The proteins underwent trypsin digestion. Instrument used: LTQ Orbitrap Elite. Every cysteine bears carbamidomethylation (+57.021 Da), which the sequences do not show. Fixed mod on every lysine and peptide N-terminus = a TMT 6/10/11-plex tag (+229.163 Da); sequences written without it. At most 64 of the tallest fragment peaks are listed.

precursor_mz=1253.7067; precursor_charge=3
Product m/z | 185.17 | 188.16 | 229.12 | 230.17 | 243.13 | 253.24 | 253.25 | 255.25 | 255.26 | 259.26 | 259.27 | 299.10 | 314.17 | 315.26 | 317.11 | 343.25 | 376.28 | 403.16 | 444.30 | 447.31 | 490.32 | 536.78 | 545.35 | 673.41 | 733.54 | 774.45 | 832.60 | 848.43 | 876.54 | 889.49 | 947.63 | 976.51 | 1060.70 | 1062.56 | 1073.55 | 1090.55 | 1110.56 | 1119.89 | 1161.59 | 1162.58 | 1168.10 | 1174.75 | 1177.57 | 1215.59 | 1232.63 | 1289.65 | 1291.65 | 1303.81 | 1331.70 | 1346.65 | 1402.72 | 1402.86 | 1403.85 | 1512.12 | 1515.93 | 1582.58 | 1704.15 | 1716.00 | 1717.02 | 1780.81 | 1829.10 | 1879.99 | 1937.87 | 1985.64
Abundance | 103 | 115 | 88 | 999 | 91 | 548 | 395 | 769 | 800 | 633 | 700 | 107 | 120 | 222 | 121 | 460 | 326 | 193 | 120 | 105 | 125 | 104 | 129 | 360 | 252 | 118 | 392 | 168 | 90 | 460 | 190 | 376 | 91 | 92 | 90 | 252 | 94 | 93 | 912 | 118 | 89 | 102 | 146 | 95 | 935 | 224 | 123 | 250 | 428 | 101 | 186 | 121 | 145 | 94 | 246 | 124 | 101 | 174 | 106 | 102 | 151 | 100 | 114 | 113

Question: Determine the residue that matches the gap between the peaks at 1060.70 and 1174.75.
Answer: Here the gap is 114.05, a match for asparagine (N) with its residue mass of 114.04.

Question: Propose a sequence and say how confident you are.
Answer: ITTQTDSNAAVANSDLVIEAIVENIDVKK
Estimated confidence: 0.99
Lower-ranked matches: none found

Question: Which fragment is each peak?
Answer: cleaved tag at 230.17, b10 at 1232.63, b9 at 1161.59, b1 at 343.25, b6 at 889.49, b11 at 1331.70, y3 at 832.60, b7 at 976.51, b4 at 673.41, y1 at 376.28, y2 at 733.54, b8 at 1090.55, y7 at 1303.81, y9 at 1515.93, a1 at 315.26, y4 at 947.63, b12 at 1402.72, y12 at 1829.10, b3 at 545.35, y8 at 1402.86, int(DSN) at 317.11, int(IEA) at 314.17, b2 at 444.30, b5 at 774.45, int(DSN-H2O) at 299.10, y6 at 1174.75, b10-NH3 at 1215.59, a8 at 1062.56, y5 at 1060.70, int(IE) at 243.13, int(DL) at 229.12